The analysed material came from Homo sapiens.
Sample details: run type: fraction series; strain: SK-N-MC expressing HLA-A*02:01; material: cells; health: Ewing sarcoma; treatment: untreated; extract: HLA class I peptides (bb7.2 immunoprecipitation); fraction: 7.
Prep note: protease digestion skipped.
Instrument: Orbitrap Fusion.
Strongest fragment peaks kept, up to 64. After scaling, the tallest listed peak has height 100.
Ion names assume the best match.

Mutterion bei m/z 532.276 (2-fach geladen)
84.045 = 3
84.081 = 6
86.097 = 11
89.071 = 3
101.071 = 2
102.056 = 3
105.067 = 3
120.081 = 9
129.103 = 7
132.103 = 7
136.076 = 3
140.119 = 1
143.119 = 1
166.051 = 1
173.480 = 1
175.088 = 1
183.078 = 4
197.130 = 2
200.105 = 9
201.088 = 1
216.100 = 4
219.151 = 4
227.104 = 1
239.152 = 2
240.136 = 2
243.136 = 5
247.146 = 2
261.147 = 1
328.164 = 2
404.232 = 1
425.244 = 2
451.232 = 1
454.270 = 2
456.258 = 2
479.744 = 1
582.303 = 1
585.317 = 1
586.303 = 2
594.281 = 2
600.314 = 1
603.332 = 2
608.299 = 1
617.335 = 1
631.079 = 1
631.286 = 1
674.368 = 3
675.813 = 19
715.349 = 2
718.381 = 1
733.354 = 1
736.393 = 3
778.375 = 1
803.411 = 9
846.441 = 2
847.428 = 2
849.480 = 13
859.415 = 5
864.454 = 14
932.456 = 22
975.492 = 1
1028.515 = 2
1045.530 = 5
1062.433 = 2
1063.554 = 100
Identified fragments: 132.103 is y1 +L | 261.147 is y2 +E | 608.299 is y5 +FAE | 736.393 is y6 +K | 864.454 is y7 +Q | 200.105 is b2 +AQ | 328.164 is b3 +Q | 456.258 is b4 +K | 603.332 is b5 +F | 674.368 is b6 +A | 803.411 is b7 +E | 932.456 is b8 +E | 243.136 is y2-H2O | 718.381 is y6-H2O | 846.441 is y7-H2O | 847.428 is y7-NH3 | 975.492 is y8-NH3 | 183.078 is b2-NH3 | 585.317 is b5-H2O | 586.303 is b5-NH3 | 1063.554 is precursor | 404.232 is int(QKF) | 84.045 is immonium E-H2O | 84.081 is immonium K-NH3 | 86.097 is immonium L/I | 101.071 is immonium Q | 102.056 is immonium E | 120.081 is immonium F
Possible identities:
1) AQQKFAEEL (0.99)
Mods: none
Calculated monoisotopic mass: 1062.5346 Da
Cleavages seen: 7 of 8
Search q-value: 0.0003
Precursor neutral mass: 1062.537 Da
Residues whose order the peaks leave open: A1-Q2